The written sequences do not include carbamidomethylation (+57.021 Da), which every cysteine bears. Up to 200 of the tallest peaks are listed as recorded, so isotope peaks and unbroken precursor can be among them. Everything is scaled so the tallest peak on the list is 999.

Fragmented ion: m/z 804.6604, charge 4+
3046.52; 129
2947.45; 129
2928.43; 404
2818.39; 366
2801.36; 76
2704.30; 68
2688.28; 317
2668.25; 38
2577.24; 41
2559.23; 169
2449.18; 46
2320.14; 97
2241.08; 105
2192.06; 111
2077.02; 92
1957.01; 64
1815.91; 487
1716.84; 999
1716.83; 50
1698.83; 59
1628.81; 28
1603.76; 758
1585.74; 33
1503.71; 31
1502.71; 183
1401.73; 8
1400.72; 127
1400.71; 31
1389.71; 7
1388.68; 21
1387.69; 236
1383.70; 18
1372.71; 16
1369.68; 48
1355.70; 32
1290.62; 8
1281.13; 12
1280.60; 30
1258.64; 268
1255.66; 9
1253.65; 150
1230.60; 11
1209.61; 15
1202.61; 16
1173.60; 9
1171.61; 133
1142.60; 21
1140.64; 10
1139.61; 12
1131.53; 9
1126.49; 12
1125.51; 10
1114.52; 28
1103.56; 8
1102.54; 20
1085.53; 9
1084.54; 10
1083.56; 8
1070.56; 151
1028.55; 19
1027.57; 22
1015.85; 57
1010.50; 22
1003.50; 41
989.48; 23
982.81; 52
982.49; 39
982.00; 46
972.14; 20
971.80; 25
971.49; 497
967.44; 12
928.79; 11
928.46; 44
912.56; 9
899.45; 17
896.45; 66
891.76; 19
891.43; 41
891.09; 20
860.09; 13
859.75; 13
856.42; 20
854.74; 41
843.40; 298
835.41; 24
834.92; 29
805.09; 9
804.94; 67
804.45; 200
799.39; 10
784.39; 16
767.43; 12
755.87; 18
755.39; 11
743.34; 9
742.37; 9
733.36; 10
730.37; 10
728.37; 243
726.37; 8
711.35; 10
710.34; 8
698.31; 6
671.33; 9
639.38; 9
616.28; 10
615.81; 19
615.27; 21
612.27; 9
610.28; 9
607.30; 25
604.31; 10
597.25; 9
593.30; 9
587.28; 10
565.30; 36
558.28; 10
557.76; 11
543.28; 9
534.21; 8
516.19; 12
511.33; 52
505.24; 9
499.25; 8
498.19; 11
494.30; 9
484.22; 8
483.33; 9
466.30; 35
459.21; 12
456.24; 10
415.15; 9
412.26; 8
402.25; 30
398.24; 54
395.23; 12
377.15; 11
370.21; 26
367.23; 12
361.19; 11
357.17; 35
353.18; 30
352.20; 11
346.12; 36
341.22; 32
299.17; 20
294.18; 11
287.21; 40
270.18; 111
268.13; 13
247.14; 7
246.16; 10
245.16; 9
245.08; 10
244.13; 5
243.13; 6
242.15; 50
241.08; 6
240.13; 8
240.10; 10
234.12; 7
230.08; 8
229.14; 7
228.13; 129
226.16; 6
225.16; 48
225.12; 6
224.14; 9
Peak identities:
228.13,internal-VQ
229.14,internal-VQ M+1
230.08,internal-DN
242.15,internal-QL
244.13,internal-KD
245.08,internal-DE
247.14,internal-FV
270.18,b3
341.22,internal-LVQ
346.12,internal-TDE
361.19,internal-NFV
370.21,internal-QLQ
377.15,internal-DNF
398.24,b4
402.25,y3
459.21,internal-ITDE
483.33,a5
494.30,b5-NH3
499.25,internal-LQQE
511.33,b5
565.30,y4
639.38,b6
711.35,y5-NH3
728.37,y5
743.34,y12-NH3^2+
767.43,b7
843.40,y6
859.75,y21^3+
899.45,y15-H2O^2+
971.49,y7
982.00,y16^2+
1015.85,y25^3+
1070.56,y8
1139.61,b10
1171.61,y9
1253.65,b11
1258.64,y10
1280.60,y21-NH3^2+
1369.68,y11-H2O
1383.70,b12-NH3
1387.69,y11
1400.71,y23-H2O^2+
1400.72,b12
1401.73,b12 M+1
1502.71,y12
1503.71,y12 M+1
1585.74,y13-H2O
1603.76,y13
1698.83,y14-H2O
1716.84,y14
1815.91,y15
2077.02,y17
2192.06,y18
2320.14,y19
2449.18,y20
2559.23,y21-H2O
2577.24,y21
2688.28,y22-NH3
2801.36,y23-NH3
2818.39,y23
2928.43,b25
Proposed sequence: GLVQLQQEKDNFVITDESTVKDYYNIR
Match probability: 98%
Mods: none
Formula: C142H223N37O48
Monoisotopic mass: 3214.6146 Da
Precursor error: -0.7 ppm

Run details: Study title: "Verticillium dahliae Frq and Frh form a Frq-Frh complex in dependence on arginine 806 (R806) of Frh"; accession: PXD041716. Organism: Verticillium dahliae JR2. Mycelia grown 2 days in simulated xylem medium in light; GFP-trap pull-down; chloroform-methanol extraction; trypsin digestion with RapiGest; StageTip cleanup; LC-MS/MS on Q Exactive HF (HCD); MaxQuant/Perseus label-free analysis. Experimental condition: strain: JR2; material: mycelium; medium: simulated xylem medium; time: 2 days; extract: GFP pull-down eluate. Proteins were cut into peptides with trypsin. For these measurements the instrument was Q Exactive HF. Note that fragments of known charge are reported as if singly charged.